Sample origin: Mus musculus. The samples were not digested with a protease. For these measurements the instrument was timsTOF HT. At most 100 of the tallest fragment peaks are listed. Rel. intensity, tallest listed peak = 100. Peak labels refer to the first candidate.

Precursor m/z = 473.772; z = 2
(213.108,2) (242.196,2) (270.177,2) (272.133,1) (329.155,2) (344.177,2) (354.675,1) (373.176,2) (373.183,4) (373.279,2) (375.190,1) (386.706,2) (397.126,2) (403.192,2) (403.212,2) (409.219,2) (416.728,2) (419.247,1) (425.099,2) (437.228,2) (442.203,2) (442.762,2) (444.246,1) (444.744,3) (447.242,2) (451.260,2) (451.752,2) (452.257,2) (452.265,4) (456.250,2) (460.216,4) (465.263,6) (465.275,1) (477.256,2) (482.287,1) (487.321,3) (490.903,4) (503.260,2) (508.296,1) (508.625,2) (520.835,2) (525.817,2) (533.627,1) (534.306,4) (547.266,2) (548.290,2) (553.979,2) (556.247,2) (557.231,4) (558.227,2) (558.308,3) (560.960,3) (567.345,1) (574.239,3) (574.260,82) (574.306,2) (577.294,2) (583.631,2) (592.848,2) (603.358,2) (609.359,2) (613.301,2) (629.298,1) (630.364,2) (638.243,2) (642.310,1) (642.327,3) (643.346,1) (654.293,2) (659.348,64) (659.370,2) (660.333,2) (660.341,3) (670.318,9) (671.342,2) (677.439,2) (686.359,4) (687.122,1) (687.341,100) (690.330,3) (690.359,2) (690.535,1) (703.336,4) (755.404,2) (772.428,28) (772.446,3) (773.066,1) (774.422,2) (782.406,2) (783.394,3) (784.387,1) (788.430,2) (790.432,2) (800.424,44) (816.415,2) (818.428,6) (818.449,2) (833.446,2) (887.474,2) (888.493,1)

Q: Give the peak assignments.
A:
- y3 +LLK, 373.279
- y4 +N, 487.321
- y7 +DTS, 790.432
- b2 +RD, 272.133
- b3 +T, 373.183
- b4 +S, 460.216
- b5 +N, 574.260
- b6 +L, 687.341
- b6++, 344.177
- b7 +L, 800.424
- y7-H2O, 772.428
- y7-H2O++, 386.706
- b4-H2O, 442.203
- b5-H2O, 556.247
- b5-NH3, 557.231
- b6-NH3, 670.318
- b7-H2O, 782.406
- b7-NH3, 783.394
- a6, 659.348
- precursor-NH3++, 465.263

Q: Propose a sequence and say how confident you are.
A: RDTSNLLK
Certainty: 99%

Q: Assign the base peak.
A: What appears at m/z 687.341 is b6, namely the first 6 residues (RDTSNL), charge 1+.